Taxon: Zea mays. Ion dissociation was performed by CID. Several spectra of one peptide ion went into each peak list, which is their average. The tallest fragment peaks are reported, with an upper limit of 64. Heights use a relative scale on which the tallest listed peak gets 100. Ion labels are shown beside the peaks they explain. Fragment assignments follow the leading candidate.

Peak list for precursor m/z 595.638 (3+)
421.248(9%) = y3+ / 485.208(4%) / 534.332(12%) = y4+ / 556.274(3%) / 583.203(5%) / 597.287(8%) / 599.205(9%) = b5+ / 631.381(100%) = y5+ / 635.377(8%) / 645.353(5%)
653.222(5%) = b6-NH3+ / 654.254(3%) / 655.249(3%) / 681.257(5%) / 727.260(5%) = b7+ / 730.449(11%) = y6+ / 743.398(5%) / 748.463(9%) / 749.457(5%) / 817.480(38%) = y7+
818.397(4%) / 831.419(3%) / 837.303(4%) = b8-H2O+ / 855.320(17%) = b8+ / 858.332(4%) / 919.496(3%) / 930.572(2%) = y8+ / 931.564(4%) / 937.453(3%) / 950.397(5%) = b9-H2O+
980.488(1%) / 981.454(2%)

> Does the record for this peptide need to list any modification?
Yes, list oxidation on M4.

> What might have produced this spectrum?
SNYM(ox)SAGQISVPIVFR
Estimated probability: 0.99

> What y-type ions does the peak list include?
y3, y4, y5, y6, y7 and y8.

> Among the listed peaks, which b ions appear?
b5, b7 and b8.

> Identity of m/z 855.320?
The m/z 855.320 peak is b8+, meaning the first 8 residues (SNYMSAGQ), charge 1+.

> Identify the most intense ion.
m/z 631.381 corresponds to y5+, i.e. the last 5 residues (PIVFR), charge 1+.